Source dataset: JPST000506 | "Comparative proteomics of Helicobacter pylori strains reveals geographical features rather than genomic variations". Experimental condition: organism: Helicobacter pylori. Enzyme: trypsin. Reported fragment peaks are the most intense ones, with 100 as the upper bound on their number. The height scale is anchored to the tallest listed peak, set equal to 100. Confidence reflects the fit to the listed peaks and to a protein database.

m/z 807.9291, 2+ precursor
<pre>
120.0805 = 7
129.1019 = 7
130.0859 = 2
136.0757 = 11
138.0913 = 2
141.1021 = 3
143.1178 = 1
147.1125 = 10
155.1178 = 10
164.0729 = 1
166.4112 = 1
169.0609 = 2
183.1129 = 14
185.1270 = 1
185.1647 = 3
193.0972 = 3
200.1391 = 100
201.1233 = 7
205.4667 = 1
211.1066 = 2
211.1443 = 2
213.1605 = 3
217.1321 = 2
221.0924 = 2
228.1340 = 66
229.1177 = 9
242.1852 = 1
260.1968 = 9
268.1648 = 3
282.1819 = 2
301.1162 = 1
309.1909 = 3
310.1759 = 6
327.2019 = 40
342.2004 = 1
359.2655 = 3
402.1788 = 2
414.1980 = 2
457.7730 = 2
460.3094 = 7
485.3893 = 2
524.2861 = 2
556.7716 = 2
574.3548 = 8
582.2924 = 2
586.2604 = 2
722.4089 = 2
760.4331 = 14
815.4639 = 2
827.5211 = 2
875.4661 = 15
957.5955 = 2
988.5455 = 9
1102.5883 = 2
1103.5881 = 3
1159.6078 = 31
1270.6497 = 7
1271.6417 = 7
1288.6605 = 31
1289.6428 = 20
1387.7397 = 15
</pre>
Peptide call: NLVEGNLDWNTVLK
Assignment confidence: very strong
Other possibilities: nothing close
Formula: C72H115N19O23 | Precursor mass error: +1.4 ppm | Matched intensity: 83% | Backbone bonds with an ion: 12 of 13 | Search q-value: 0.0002 | Precursor neutral mass: 1613.844 Da
Fragment matches: y(1) (147.11), y(2) (260.20), y(3) (359.27), y(4) (460.31), y(5) (574.35), y(6) (760.43), y(7) (875.47), y(8) (988.55), y(9) (1102.59), y(10) (1159.61), y(11) (1288.66), b(2) (228.13), b(3) (327.20), y(1)-H2O (129.10), y(1)-NH3 (130.09), y(2)-H2O (242.19), y(11)-H2O (1270.65), b(2)-NH3 (211.11), b(3)-H2O (309.19), b(3)-NH3 (310.18), a(2) (200.14), internal-TV-H2O (183.11), internal-LV-CO (185.16), internal-TV (201.12), internal-LV (213.16), internal-VE (229.12), internal-EGN (301.12), internal-LVE (342.20), internal-WNT (402.18), internal-EGNL (414.20), y(9) isotope (1103.59), y(11)-H2O isotope (1271.64), y(11) isotope (1289.64)